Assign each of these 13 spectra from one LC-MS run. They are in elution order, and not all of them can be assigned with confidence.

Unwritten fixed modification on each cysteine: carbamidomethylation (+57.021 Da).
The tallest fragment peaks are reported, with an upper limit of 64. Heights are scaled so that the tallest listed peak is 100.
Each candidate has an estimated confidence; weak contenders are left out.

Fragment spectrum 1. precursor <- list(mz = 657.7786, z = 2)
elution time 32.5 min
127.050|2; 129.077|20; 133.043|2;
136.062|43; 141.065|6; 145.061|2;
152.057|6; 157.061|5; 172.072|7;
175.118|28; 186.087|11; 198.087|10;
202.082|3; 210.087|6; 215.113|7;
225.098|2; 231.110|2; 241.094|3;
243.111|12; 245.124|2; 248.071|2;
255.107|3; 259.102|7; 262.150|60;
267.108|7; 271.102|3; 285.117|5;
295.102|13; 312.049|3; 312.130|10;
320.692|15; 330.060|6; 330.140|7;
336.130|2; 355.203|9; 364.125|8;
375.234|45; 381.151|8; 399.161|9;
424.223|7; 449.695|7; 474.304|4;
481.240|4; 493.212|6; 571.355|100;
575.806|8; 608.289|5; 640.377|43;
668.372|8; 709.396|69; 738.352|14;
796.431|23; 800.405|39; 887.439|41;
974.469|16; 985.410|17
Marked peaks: 127.050 is int GS-H2O, 133.043 is C(cam) immonium, 145.061 is int GS, 172.072 is int GGG, 175.118 is y1+, 186.087 is b3+, 202.082 is int GGS, 215.113 is a4+, 225.098 is b4-H2O+, 243.111 is b4+, 245.124 is y2-NH3+, 248.071 is int SC, 259.102 is int GGGS, 262.150 is y2+, 312.130 is b5-H2O+, 320.692 is y6-H3PO4++, 330.140 is b5+, 364.125 is int S(+79.97)PV, 375.234 is y3+, 399.161 is b6-H2O+, 449.695 is y7++, 474.304 is y4+, 493.212 is y8++, 571.355 is y5+, 640.377 is y6-H3PO4+, 738.352 is y6+, 800.405 is y7-H3PO4+, 887.439 is y8-H3PO4+, 974.469 is y9-H3PO4+, 985.410 is y8+
Sequences that fit:
  AGGGSSCS(+79.97)PVLSR 0.99
Mass error: -0.7 ppm
Intensity explained: 65%

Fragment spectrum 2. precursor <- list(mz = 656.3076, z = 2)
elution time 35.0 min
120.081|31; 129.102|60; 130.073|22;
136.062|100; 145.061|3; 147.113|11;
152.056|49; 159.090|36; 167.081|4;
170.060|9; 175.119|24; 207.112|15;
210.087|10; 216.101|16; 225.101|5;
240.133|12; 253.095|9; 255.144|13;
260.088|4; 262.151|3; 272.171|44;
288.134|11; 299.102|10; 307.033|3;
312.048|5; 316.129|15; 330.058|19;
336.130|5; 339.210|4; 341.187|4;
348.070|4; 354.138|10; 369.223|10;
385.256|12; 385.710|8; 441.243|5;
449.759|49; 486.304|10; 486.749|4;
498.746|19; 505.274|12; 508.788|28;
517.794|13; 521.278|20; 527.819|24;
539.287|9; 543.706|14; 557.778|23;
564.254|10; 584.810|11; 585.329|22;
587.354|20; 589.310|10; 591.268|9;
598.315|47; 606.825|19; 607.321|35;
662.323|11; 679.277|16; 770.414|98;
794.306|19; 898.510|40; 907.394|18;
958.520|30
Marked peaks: 159.090 is W immonium, 175.119 is y1+, 255.144 is y2-NH3+, 272.171 is y2+, 288.134 is a2+, 316.129 is b2+, 385.256 is y3+, 385.710 is y7-H3PO4++, 449.759 is y8-H3PO4++, 486.304 is y4+, 498.746 is y8++, 587.354 is y5+, 607.321 is parent-H3PO4++, 770.414 is y7-H3PO4+, 898.510 is y8-H3PO4+
Sequences that fit:
  WEKNS(+79.97)TTLPR 0.98
Mass error: -1.0 ppm
Intensity explained: 35%

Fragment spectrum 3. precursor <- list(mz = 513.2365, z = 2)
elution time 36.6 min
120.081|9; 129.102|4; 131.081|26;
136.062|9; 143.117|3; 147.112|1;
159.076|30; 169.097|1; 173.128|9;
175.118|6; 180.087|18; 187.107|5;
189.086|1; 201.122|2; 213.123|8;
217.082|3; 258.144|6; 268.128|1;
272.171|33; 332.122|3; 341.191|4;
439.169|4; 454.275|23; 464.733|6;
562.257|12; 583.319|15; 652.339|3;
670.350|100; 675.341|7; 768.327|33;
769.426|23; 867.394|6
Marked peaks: 131.081 is a2+, 159.076 is b2+, 169.097 is int VS-H2O, 175.118 is y1+, 187.107 is int VS, 189.086 is int SE-CO, 217.082 is int SE, 258.144 is b3+, 272.171 is y2+, 341.191 is y3-H3PO4+, 439.169 is y3+, 454.275 is y4-H3PO4+, 583.319 is y5-H3PO4+, 670.350 is y6-H3PO4+, 768.327 is y6+, 769.426 is y7-H3PO4+, 867.394 is y7+
Sequences that fit:
  SAVSELS(+79.97)PR 0.99
Mass error: -0.6 ppm
Intensity explained: 77%

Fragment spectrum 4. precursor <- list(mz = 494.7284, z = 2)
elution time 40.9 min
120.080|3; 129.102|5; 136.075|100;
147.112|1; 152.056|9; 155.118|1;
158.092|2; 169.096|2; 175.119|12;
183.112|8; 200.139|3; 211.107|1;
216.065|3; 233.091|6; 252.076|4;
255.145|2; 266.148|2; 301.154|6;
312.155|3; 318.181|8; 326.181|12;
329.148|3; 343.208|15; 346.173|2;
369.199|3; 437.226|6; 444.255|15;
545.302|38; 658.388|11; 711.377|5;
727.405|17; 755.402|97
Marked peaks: 136.075 is Y immonium, 158.092 is y1-NH3+, 169.096 is int PA, 175.119 is y1+, 233.091 is b2-H3PO4+, 326.181 is y3-NH3+, 343.208 is y3+, 346.173 is b3-H3PO4+, 444.255 is y4+, 545.302 is y5+, 658.388 is y6+, 727.405 is y7-H3PO4+
Sequences that fit:
  YS(+79.97)LTTPAR 0.99
Mass error: -0.4 ppm
Intensity explained: 57%

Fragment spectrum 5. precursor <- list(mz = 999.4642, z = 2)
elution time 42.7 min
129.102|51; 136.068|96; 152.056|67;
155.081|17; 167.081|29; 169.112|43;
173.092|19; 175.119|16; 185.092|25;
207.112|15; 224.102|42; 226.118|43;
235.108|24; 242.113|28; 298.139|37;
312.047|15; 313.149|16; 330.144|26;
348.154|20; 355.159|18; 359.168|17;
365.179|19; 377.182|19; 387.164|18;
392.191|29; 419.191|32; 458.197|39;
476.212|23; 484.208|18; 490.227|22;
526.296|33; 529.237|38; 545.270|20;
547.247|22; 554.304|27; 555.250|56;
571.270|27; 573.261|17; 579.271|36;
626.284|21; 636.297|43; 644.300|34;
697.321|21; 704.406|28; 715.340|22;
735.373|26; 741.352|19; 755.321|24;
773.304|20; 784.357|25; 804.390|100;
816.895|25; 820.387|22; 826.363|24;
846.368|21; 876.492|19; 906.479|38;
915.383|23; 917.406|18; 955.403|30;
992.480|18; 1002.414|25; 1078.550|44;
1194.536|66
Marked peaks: 377.182 is y4-H2O+, 526.296 is b5-H3PO4+, 579.271 is y6+, 636.297 is y7+, 804.390 is y9+, 820.387 is b7+, 992.480 is b9+, 1194.536 is b11+
Sequences that fit:
  INKTS(+79.97)PVTASDPAGPSYAAA 0.80
  INKT(+79.97)SPVTASDPAGPSYAAA 0.10
The doubt is over which residue is modified.

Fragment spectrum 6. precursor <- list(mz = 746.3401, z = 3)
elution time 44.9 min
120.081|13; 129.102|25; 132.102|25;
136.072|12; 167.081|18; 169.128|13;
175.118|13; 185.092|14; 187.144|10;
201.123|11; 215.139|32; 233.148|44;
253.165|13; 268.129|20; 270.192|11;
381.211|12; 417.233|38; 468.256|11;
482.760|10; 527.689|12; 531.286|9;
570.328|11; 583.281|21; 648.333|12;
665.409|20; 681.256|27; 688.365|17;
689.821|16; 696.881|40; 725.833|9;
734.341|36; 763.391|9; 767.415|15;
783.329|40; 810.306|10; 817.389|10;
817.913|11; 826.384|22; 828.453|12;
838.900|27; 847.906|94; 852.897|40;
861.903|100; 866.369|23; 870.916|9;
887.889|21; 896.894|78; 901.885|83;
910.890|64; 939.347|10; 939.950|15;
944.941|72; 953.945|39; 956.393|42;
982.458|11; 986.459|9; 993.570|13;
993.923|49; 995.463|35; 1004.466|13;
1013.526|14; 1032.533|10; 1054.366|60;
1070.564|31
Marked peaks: 132.102 is y1+, 167.081 is int PS-H2O, 185.092 is int PS, 215.139 is y2-H2O+, 233.148 is y2+, 253.165 is b2-NH3+, 270.192 is b2+, 417.233 is y4+, 468.256 is b4-H3PO4+, 527.689 is b8++, 583.281 is b5-H3PO4+, 681.256 is b5+, 734.341 is b13-H3PO4++, 783.329 is b13++, 810.306 is b6+, 826.384 is b15-H3PO4++, 828.453 is y8+, 861.903 is b16-H3PO4++, 866.369 is b15-H2O++, 901.885 is b16-H2O++, 910.890 is b16++, 939.347 is b7+, 953.945 is b18-H3PO4++, 956.393 is b8-H3PO4+, 993.923 is b18-H2O++, 1004.466 is b19-H3PO4++, 1013.526 is y10+, 1054.366 is b8+, 1070.564 is y11+
Sequences that fit:
  IRS(+79.97)EDEEDLGNARPSAPSTL 0.99
Mass error: -1.1 ppm
Intensity explained: 55%

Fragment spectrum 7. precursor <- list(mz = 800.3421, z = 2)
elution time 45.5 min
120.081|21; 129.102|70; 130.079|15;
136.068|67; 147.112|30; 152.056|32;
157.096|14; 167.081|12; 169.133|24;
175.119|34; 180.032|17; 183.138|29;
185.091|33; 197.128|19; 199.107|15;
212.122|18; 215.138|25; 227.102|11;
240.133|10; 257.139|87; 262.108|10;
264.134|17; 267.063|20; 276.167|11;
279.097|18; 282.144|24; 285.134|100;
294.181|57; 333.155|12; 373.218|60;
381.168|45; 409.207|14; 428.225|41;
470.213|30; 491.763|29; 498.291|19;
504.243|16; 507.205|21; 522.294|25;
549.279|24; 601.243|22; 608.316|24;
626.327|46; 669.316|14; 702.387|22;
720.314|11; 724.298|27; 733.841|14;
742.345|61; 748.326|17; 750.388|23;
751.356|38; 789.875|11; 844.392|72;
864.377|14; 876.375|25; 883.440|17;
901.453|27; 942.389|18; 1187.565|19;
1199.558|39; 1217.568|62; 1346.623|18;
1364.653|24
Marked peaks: 120.081 is F immonium, 175.119 is y1+, 257.139 is a2+, 276.167 is y2+, 285.134 is b2+, 333.155 is int FNA, 373.218 is y3+, 381.168 is b3-H2O+, 470.213 is b4+, 626.327 is y6-H3PO4+, 724.298 is y6+, 748.326 is b6+, 751.356 is parent-H3PO4++, 876.375 is b7+, 901.453 is y8-H3PO4+, 1217.568 is y11-H3PO4+, 1364.653 is y12-H3PO4+
Sequences that fit:
  HFNAMFQPSS(+79.97)PTR 0.90
  HFNAMFQPS(+79.97)SPTR 0.10
The doubt is over which residue is modified.
Mass error: -0.3 ppm
Intensity explained: 36%

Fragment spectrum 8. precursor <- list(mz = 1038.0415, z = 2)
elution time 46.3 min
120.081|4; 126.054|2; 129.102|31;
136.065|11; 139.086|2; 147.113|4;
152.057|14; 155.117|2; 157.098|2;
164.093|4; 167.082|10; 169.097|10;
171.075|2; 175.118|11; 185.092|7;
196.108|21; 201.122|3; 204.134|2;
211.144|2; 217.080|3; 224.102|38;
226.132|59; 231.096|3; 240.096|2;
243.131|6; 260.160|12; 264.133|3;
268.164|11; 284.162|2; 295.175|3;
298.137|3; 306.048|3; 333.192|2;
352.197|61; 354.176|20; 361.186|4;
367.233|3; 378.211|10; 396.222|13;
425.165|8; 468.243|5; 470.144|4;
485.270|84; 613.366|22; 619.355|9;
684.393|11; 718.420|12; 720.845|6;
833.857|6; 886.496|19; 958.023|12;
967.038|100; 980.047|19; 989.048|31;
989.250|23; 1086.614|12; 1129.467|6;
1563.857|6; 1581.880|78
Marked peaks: 171.075 is b2-H3PO4+, 243.131 is y2-NH3+, 260.160 is y2+, 268.164 is int PAV, 354.176 is int PQQ, 367.233 is int PAVV, 396.222 is b4-H3PO4+, 468.243 is y4-NH3+, 485.270 is y4+, 613.366 is y5+, 886.496 is y8+, 989.048 is parent-H3PO4++, 1086.614 is y10+, 1563.857 is y15-H2O+, 1581.880 is y15+
Sequences that fit:
  TS(+79.97)PKPAVVETVTTAKPQQI 0.60
  T(+79.97)SPKPAVVETVTTAKPQQI 0.25
The doubt is over which residue is modified.

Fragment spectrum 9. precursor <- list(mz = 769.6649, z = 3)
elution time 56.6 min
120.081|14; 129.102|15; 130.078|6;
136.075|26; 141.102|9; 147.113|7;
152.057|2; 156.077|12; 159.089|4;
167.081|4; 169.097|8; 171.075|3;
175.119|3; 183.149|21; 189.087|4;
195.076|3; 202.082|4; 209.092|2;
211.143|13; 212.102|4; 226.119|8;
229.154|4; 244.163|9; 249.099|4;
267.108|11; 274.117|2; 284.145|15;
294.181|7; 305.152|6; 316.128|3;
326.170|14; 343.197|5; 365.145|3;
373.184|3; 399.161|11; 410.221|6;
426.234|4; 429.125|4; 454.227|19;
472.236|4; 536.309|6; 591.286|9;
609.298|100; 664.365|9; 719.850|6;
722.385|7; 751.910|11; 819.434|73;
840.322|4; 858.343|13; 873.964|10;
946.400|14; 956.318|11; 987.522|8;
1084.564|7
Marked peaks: 136.075 is Y immonium, 141.102 is int PA-CO, 156.077 is y1+, 169.097 is int PA, 171.075 is b2-H2O+, 183.149 is int PL-CO, 189.087 is b2+, 202.082 is int SN, 211.143 is int PL, 212.102 is int NP, 267.108 is y2-NH3+, 305.152 is y5++, 326.170 is int PLD, 343.197 is int TLQ, 365.145 is int YSN, 399.161 is y3+, 410.221 is y7++, 454.227 is int PLDQ, 536.309 is int PLPLD, 591.286 is y5-H2O+, 609.298 is y5+, 664.365 is int PLPLDQ, 722.385 is y6+, 819.434 is y7+, 858.343 is b8-H3PO4+, 956.318 is b8+, 987.522 is y9+
Sequences that fit:
  STLQDS(+79.97)DEYSNPAPLPLDQH 0.60
  S(+79.97)TLQDSDEYSNPAPLPLDQH 0.10
  STLQDSDEYS(+79.97)NPAPLPLDQH 0.10
  ST(+79.97)LQDSDEYSNPAPLPLDQH 0.05
The doubt is over which residue is modified.

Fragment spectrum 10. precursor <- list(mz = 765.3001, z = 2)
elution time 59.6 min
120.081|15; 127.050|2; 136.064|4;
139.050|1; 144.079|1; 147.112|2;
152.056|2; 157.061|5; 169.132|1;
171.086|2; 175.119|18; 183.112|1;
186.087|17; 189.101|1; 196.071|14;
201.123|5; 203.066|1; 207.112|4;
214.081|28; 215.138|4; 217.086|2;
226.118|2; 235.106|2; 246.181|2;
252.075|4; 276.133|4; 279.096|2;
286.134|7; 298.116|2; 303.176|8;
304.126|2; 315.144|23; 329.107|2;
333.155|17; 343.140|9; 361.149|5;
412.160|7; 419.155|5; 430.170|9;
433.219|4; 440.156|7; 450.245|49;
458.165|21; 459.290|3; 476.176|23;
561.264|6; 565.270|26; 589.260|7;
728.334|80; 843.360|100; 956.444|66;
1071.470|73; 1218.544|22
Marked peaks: 120.081 is F immonium, 127.050 is b2-H3PO4+, 175.119 is y1+, 207.112 is int SF-CO, 214.081 is b3-H3PO4+, 235.106 is int SF, 276.133 is int FQ, 279.096 is int DY, 303.176 is y2+, 361.149 is b4-H3PO4+, 433.219 is y3-NH3+, 450.245 is y3+, 476.176 is b5-H3PO4+, 565.270 is y4+, 589.260 is b6-H3PO4+, 728.334 is y5+, 843.360 is y6+, 956.444 is y7+, 1071.470 is y8+, 1218.544 is y9+
Sequences that fit:
  GS(+79.97)SFDLDYDFQR 0.75
  GSS(+79.97)FDLDYDFQR 0.25
The doubt is over which residue is modified.

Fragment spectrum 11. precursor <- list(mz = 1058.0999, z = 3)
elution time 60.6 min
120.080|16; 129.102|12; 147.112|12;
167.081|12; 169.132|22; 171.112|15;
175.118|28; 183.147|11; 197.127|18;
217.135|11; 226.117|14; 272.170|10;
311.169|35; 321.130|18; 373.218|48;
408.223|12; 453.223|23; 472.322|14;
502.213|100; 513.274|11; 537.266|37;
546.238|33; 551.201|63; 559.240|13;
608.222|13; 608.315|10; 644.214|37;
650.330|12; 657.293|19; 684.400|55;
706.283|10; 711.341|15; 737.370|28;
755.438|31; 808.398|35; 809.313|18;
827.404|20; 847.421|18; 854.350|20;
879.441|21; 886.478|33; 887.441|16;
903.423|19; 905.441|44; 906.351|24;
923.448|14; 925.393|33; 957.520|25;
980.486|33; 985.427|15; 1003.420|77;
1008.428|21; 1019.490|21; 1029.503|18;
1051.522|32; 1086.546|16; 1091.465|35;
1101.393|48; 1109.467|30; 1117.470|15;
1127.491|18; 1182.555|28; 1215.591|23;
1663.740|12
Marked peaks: 169.132 is int PV-CO, 175.118 is y1+, 197.127 is int PV, 226.117 is int PQ, 311.169 is int PVN, 321.130 is b4-H3PO4+, 373.218 is y3+, 408.223 is int PVNP, 502.213 is y9-H3PO4++, 513.274 is y5-H3PO4+, 546.238 is b6-H3PO4+, 551.201 is y9++, 608.222 is y10++, 644.214 is b6+, 657.293 is y12-H3PO4++, 706.283 is y12++, 809.313 is y7-H3PO4+, 827.404 is b9-H3PO4+, 854.350 is b8+, 925.393 is b9+, 1003.420 is y9-H3PO4+, 1008.428 is b10-H2O+, 1029.503 is b11-H3PO4+, 1101.393 is y9+, 1109.467 is b11-H2O+, 1117.470 is y10-H3PO4+, 1127.491 is b11+, 1663.740 is b16-H3PO4+
Sequences that fit:
  HGGS(+79.97)PQPLATTPLS(+79.97)QEPVNPPS(+79.97)EAS(+79.97)PTR 0.85
  something unlisted 0.15
Mass error: +0.8 ppm
Intensity explained: 51%

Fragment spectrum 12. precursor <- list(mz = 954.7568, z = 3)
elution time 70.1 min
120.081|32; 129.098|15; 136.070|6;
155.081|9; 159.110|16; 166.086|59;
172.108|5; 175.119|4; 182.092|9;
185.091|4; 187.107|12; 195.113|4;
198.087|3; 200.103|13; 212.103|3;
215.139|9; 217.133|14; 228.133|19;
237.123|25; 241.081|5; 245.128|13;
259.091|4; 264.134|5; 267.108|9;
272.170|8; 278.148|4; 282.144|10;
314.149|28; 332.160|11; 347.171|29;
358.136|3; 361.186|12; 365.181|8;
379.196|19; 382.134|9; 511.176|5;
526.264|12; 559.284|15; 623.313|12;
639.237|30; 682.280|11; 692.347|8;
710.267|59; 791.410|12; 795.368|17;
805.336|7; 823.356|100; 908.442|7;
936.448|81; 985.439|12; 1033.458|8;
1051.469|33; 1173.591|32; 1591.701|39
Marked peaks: 120.081 is F immonium, 166.086 is y1+, 172.108 is int QA-CO, 185.091 is int PS, 187.107 is int SV, 195.113 is int PP, 200.103 is int QA, 217.133 is int PF-CO, 228.133 is int VQ, 237.123 is y2+, 245.128 is int PF, 264.134 is int PPS-H2O, 267.108 is b2+, 282.144 is int PPS, 314.149 is int SPF-H2O, 332.160 is int SPF, 347.171 is y3-H2O+, 358.136 is int DQN, 365.181 is y3+, 379.196 is int PPPS, 382.134 is b3+, 511.176 is b4+, 526.264 is int PPSPF, 559.284 is int PFSVQ, 623.313 is int PPPSPF, 639.237 is b5+, 682.280 is a6+, 710.267 is b6+, 823.356 is b7+, 908.442 is a8+, 936.448 is b8+, 985.439 is b18-H3PO4++, 1033.458 is b9-H2O+, 1051.469 is b9+, 1173.591 is y11+, 1591.701 is b14-H3PO4+
Sequences that fit:
  HEDEQALLDQNSQT(+79.97)PPPSPFSVQAF 0.60
  HEDEQALLDQNS(+79.97)QTPPPSPFSVQAF 0.35
The doubt is over which residue is modified.

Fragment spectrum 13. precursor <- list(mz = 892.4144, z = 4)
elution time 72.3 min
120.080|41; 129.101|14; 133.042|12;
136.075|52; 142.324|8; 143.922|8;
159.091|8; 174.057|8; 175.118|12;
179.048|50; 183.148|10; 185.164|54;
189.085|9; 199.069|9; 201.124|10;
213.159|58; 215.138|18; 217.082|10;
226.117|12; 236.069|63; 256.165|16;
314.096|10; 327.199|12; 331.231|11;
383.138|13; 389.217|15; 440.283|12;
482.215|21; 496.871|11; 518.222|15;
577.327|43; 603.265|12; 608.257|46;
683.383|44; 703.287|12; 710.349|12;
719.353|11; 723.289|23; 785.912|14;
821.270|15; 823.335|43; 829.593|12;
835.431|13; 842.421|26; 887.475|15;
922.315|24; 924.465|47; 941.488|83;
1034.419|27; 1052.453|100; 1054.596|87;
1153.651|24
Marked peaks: 120.080 is F immonium, 133.042 is C(cam) immonium, 136.075 is Y immonium, 175.118 is y1+, 185.164 is a2+, 189.085 is int SE-CO, 199.069 is int SE-H2O, 201.124 is int LS, 213.159 is b2+, 217.082 is int SE, 327.199 is int LVN, 440.283 is int LVNL, 482.215 is y3+, 608.257 is y5-H3PO4+, 924.465 is b9-NH3+, 941.488 is b9+, 1052.453 is y10-H3PO4+, 1153.651 is b11+
Sequences that fit:
  VLVNLSEDALVLSSEEGAAAYNGIGTATNGS(+79.97)FCR at M+1 0.35
  something unlisted 0.65

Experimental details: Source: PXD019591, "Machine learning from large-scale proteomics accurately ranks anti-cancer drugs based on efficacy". The sample derives from Homo sapiens. Sample details: material: cancer cell line. Proteins were subjected to digestion with trypsin. Instrument | Q Exactive Plus.